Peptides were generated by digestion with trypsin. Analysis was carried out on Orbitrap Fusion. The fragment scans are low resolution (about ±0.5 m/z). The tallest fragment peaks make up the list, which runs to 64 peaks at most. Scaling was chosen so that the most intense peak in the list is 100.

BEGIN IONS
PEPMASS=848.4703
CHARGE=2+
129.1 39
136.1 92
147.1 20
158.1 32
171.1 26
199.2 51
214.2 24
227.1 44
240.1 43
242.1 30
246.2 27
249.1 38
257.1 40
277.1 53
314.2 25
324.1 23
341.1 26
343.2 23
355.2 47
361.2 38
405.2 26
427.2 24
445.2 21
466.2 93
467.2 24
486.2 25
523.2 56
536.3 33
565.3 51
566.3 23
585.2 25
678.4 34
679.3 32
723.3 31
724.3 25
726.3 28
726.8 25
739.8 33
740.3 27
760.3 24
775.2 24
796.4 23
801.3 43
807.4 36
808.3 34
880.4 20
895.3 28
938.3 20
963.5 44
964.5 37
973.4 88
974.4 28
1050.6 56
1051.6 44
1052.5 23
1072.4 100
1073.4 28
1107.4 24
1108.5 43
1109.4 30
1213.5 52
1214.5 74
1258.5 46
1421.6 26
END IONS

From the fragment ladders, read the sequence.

The precursor ion (m/z 848.4703, charge 2+) has a neutral mass of 1694.926 Da.

In the y series, reading runs from the C-terminus and begins at water plus a proton (19.018):
y1 147.1: +128.1 = K/Q
y2 246.2: +99.1 = V
y4 466.2: +220.0 = a gap that could be G + Y
y5 565.3: +99.1 = V
y6 678.4: +113.1 = L/I
y7 807.4: +129.0 = E
y(n) 963.5: +156.1 = a gap that could be R, or G + V
y(n) 1050.6: +87.1 = S
y(n) 1213.5: +162.9 = Y
Intact peptide (MH+) less the final y ion: 482.4 = an unread stretch

b series (read from the N-terminus; start 1.007, a proton):
b2 227.1: +226.1 = a gap that could be E + P, or L/I + L/I
b3 355.2: +128.1 = K/Q

Across the two ladders, b 355.2 to the complement of y 1213.5: 128.2 = K/Q

So far the sequence reads {226.1}(K/Q)(K/Q)YS{156.1}ELV{220.0}V(K/Q), with masses in place of the unread parts. L stands for leucine or isoleucine, which have the same mass.

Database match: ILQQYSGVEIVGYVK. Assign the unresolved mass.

226.1: IL, 226.168 by calculation
156.1: GV, 156.090 by calculation
220.0: GY, 220.085 by calculation
The whole peptide comes to 1694.924 Da, against 1694.926 measured.

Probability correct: 99%
Marked peaks:
147.1	y1
246.2	y2
466.2	y4
565.3	y5
678.4	y6
807.4	y7
963.5	y9
1050.6	y10
1213.5	y11
227.1	b2
355.2	b3
129.1	y1-H2O
726.3	y13-H2O^2
199.2	a2
136.1	imm. Y
467.2	y4 isotope
566.3	y5 isotope
1051.6	y10 isotope